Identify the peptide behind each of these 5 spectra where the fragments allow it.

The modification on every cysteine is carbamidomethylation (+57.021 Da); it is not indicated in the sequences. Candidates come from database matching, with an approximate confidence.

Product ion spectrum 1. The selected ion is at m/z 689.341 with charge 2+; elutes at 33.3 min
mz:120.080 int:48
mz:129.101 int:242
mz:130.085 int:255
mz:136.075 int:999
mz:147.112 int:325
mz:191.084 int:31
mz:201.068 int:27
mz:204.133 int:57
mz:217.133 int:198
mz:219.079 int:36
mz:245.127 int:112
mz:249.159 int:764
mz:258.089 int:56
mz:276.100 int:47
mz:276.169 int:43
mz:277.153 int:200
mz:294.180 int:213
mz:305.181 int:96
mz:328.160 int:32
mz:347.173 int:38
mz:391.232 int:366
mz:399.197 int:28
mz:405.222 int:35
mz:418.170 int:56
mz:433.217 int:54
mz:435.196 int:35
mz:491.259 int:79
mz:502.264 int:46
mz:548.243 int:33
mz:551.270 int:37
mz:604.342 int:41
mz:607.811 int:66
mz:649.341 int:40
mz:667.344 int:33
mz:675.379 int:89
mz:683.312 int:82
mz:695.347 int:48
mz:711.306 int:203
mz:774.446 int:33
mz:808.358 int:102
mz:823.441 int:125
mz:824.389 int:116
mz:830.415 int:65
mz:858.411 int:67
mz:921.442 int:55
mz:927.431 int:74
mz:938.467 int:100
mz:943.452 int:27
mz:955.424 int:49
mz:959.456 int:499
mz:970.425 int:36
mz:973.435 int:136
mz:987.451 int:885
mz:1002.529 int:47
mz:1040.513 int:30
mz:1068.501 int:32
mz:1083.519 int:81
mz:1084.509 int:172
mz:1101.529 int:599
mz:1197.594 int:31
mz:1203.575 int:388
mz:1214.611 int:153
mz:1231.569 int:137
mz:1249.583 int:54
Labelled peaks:
m/z 136.075: imm(Y)
m/z 987.451: b_7
m/z 249.159: a_2
m/z 1101.529: y_8
m/z 959.456: a_7
m/z 1203.575: a_9
m/z 391.232: y_3
m/z 147.112: y_1
m/z 130.085: y_1-NH3
m/z 129.101: y_1-H2O
m/z 294.180: y_2
m/z 277.153: b_2
m/z 217.133: internal-PF-CO
m/z 1084.509: b_8
m/z 1214.611: y_9
m/z 1231.569: b_9
m/z 823.441: y_6
m/z 245.127: internal-PF
m/z 938.467: y_7
m/z 1083.519: y_8-H2O
m/z 858.411: b_6
m/z 607.811: y_9(2+)
m/z 830.415: a_6
m/z 921.442: y_7-NH3
m/z 433.217: internal-RFE
m/z 120.080: imm(F)
m/z 502.264: y_4-H2O
m/z 276.169: y_2-H2O
m/z 347.173: b_5-H2O(2+)
m/z 551.270: y_8(2+)
m/z 970.425: b_7-NH3
m/z 435.196: internal-YDR
m/z 548.243: internal-DRFE
m/z 667.344: y_5
m/z 1197.594: y_9-NH3
Match: YLYDRFEPFK
Confidence: confident

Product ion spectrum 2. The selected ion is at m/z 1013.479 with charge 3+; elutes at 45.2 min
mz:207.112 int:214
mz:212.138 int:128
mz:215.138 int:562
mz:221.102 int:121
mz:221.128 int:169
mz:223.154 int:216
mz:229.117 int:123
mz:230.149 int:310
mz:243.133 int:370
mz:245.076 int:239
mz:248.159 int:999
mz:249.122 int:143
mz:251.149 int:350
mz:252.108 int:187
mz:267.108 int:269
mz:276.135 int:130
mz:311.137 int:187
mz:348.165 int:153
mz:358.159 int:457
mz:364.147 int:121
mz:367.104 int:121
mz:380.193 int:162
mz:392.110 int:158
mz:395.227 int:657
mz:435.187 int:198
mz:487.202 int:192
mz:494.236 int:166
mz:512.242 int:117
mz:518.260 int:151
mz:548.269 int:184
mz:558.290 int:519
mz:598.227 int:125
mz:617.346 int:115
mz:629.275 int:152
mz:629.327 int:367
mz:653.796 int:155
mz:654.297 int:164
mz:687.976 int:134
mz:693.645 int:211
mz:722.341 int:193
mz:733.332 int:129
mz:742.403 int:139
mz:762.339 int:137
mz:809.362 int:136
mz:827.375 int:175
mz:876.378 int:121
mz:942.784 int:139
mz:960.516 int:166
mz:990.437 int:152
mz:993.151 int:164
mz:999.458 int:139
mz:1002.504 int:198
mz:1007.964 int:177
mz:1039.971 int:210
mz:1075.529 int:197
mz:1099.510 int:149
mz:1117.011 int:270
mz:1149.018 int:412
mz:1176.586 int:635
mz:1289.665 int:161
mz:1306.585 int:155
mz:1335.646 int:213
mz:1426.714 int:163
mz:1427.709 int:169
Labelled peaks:
m/z 248.159: y_2
m/z 395.227: y_3
m/z 1176.586: y_10
m/z 215.138: a_2
m/z 558.290: y_4
m/z 358.159: b_3
m/z 1149.018: b_19(2+)
m/z 243.133: b_2
m/z 629.327: y_5
m/z 251.149: internal-HL
m/z 230.149: y_2-H2O
m/z 267.108: internal-EH
m/z 245.076: internal-ED
m/z 223.154: internal-HL-CO
m/z 1039.971: b_17(2+)
m/z 435.187: internal-TDFA
m/z 487.202: b_4
m/z 311.137: internal-YF
m/z 252.108: internal-HN
m/z 827.375: b_7-CH4SO
m/z 221.128: internal-FT-CO
m/z 494.236: internal-EHNL
m/z 960.516: y_8
m/z 380.193: internal-LEH
m/z 1289.665: y_11
m/z 392.110: internal-DEM(ox)
m/z 1306.585: b_11-CH4SO
m/z 990.437: b_8
m/z 249.122: internal-FT
m/z 742.403: y_6
m/z 276.135: internal-M(ox)K
m/z 733.332: b_12-H2O(2+)
m/z 229.117: internal-EV
m/z 364.147: internal-TDF
Match: LEDEM(ox)KEVEHNLEHLTDFAIAYFTK
Confidence: confident

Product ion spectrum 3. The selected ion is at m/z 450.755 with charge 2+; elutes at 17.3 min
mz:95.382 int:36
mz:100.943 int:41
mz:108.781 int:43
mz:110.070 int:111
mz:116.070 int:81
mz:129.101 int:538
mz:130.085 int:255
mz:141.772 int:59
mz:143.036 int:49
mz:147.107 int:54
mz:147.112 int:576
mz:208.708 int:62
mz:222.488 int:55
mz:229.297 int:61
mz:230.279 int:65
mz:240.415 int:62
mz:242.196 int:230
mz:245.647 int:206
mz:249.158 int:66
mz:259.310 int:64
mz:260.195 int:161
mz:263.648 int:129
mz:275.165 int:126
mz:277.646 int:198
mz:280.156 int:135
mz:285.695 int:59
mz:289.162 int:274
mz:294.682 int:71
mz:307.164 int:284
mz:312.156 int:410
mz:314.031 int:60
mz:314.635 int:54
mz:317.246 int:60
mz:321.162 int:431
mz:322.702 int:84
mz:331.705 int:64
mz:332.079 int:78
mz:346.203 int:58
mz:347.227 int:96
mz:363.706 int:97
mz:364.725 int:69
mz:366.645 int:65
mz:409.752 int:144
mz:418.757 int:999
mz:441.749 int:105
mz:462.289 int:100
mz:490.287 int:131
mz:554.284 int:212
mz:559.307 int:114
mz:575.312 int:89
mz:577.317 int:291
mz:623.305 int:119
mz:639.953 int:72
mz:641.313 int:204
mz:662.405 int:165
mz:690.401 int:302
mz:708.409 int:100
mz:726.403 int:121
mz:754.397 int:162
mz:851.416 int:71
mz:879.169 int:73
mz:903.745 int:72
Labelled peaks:
m/z 418.757: parent-CH4SO(2+)
m/z 147.112: y_1
m/z 129.101: y_1-H2O
m/z 321.162: b_5(2+)
m/z 312.156: b_5-H2O(2+)
m/z 690.401: b_6-CH4SO
m/z 577.317: b_5-CH4SO
m/z 130.085: y_1-NH3
m/z 242.196: a_2
m/z 554.284: b_4
m/z 641.313: b_5
m/z 277.646: b_4(2+)
m/z 754.397: b_6
m/z 260.195: y_2
m/z 490.287: b_4-CH4SO
m/z 726.403: a_6
m/z 623.305: b_5-H2O
m/z 110.070: imm(H)
m/z 441.749: parent-H2O(2+)
m/z 347.227: y_3
Match: RIM(ox)HSLK
Confidence: leaning

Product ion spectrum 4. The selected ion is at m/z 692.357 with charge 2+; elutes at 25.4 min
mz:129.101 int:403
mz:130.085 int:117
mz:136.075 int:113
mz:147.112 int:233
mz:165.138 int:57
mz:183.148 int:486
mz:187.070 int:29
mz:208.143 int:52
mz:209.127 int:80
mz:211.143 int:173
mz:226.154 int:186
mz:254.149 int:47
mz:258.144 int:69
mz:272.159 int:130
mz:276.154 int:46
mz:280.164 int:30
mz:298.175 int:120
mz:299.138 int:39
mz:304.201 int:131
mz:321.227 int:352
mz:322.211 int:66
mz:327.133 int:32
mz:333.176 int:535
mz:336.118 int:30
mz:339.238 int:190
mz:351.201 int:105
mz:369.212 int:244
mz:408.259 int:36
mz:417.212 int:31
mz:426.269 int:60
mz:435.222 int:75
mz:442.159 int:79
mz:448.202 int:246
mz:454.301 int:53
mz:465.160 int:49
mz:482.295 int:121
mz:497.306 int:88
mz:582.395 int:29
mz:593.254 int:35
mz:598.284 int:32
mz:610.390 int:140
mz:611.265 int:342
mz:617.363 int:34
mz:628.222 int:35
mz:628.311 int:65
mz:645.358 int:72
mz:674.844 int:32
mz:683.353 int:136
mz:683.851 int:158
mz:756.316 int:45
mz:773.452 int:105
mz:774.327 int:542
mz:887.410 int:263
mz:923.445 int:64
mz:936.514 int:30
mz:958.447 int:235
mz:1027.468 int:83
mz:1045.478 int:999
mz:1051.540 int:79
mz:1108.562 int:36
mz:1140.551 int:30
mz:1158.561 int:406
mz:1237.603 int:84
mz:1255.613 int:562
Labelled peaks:
m/z 1045.478: y_9
m/z 1255.613: y_11
m/z 774.327: y_6
m/z 333.176: y_3
m/z 183.148: internal-PI-CO
m/z 1158.561: y_10
m/z 129.101: y_1-H2O
m/z 321.227: b_3-H2O
m/z 611.265: y_5
m/z 887.410: y_7
m/z 448.202: y_4
m/z 369.212: internal-PISA
m/z 958.447: y_8
m/z 147.112: y_1
m/z 339.238: b_3
m/z 226.154: b_2
m/z 211.143: internal-PI
m/z 683.851: parent-NH3(2+)
m/z 610.390: b_6
m/z 683.353: parent-H2O(2+)
m/z 272.159: internal-ISA
m/z 482.295: internal-PISAI
m/z 298.175: internal-PIS
m/z 130.085: y_1-NH3
m/z 136.075: imm(Y)
m/z 773.452: b_7
m/z 497.306: b_5
m/z 1237.603: b_11
m/z 1027.468: y_9-H2O
m/z 209.127: b_2-NH3
m/z 1051.540: b_9
m/z 442.159: internal-YYD
m/z 435.222: internal-SAIY
m/z 645.358: internal-PISAIY
m/z 258.144: y_2-H2O
m/z 322.211: b_3-NH3
m/z 628.311: y_11(2+)
m/z 426.269: b_4
m/z 208.143: b_2-H2O
m/z 465.160: internal-YDGE
m/z 254.149: internal-ISA-H2O
m/z 276.154: y_2
m/z 756.316: y_6-H2O
m/z 299.138: internal-YY-CO
m/z 1108.562: b_10
m/z 408.259: b_4-H2O
m/z 593.254: y_5-H2O
m/z 327.133: internal-YY
m/z 336.118: internal-YDG
m/z 1140.551: y_10-H2O
m/z 936.514: b_8
m/z 280.164: internal-PIS-H2O
m/z 582.395: a_6
m/z 187.070: internal-GE
Match: KPISAIYYDGEK
Confidence: confident

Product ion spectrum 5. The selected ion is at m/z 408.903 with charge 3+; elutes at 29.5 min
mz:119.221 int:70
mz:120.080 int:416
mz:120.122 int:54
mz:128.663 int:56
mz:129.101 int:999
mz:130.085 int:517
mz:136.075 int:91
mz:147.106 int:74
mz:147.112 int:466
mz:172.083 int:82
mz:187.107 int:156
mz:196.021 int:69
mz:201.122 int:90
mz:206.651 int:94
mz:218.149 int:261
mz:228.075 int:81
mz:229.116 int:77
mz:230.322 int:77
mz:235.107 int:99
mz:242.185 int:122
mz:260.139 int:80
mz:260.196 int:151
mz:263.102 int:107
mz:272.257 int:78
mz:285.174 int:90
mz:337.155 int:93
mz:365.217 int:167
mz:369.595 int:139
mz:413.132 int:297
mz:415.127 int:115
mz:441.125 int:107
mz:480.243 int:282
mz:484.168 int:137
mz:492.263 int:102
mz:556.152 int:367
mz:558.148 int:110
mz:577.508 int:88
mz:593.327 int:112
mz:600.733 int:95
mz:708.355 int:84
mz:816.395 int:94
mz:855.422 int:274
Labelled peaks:
m/z 129.101: y_1-H2O
m/z 130.085: y_1-NH3
m/z 147.112: y_1
m/z 120.080: imm(F)
m/z 480.243: y_4
m/z 855.422: y_7
m/z 218.149: y_2
m/z 365.217: y_3
m/z 242.185: b_2
m/z 593.327: y_5
m/z 263.102: internal-FD
m/z 492.263: y_8(2+)
m/z 235.107: internal-FD-CO
m/z 201.122: y_2-NH3
m/z 708.355: y_6
m/z 229.116: internal-DI
Match: KLKFDIDFAK
Confidence: confident

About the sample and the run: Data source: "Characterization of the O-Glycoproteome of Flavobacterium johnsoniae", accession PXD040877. The biological source of the sample is Flavobacterium johnsoniae UW101. Conditions of this sample: strain: UW101; material: soluble fraction; extract: SDS-PAGE gel bands, trypsin digest. The proteins were cleaved with trypsin. What were the spectra measured on? Orbitrap Fusion Lumos.